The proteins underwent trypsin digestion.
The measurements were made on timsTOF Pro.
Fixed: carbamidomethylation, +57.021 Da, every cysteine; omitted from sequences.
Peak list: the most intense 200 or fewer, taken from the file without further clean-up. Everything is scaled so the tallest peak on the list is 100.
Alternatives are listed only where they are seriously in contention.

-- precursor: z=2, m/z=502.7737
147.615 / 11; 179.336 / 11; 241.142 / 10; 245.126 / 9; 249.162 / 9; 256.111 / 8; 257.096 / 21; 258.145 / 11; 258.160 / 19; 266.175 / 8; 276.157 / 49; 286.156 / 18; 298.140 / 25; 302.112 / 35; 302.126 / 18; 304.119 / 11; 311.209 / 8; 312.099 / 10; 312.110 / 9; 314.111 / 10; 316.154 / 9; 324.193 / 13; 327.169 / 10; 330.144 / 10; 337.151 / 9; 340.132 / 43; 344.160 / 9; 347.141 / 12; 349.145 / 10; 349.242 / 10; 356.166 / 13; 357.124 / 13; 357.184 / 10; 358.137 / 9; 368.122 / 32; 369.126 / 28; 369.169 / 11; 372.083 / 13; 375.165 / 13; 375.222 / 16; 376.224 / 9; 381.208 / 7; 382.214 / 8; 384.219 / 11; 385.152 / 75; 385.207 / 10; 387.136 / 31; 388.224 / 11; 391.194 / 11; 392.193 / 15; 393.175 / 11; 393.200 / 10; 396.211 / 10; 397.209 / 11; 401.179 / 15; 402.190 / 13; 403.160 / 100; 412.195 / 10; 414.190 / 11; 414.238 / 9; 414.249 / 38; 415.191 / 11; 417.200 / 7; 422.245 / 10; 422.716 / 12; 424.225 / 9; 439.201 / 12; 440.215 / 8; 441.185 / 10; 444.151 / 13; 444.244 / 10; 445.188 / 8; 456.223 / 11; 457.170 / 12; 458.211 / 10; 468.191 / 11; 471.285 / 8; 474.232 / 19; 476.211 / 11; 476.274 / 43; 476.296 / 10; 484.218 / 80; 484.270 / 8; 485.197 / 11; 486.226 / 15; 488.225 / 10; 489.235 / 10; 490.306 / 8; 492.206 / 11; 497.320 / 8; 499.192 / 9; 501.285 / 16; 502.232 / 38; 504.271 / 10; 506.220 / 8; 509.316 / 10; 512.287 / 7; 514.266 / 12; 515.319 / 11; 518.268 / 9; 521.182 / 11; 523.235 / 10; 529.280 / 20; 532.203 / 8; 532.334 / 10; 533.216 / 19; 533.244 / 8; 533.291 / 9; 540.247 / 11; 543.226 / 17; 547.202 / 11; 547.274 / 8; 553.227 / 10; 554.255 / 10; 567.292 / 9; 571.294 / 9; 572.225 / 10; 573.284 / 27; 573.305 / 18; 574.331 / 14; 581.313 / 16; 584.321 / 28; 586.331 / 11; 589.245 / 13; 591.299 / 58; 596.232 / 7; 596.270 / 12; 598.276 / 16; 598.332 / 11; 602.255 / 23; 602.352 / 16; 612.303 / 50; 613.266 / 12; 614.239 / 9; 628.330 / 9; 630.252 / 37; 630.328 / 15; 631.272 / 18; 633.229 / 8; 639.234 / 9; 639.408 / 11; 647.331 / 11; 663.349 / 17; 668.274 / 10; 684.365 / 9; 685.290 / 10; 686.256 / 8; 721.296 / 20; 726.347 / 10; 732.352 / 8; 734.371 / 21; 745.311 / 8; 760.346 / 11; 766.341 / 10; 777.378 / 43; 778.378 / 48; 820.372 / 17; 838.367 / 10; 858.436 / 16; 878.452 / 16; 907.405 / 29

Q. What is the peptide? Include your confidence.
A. KVWDTVEK - almost certain, 99%

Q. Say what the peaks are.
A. y(2) at 276.157 | y(3) at 375.222 | y(4) at 476.274 | y(5) at 591.299 | y(6) at 777.378 | b(3) at 414.249 | b(4) at 529.280 | b(5) at 630.328 | b(7) at 858.436 | y(2)-H2O at 258.145 | y(5)-H2O at 573.284 | y(6)-NH3 at 760.346 | b(5)-H2O at 612.303 | a(4) at 501.285 | internal WDT-H2O at 385.152 | internal VWD at 401.179 | internal WDT at 403.160 | internal VWDT at 502.232 | y(3) 13C at 376.224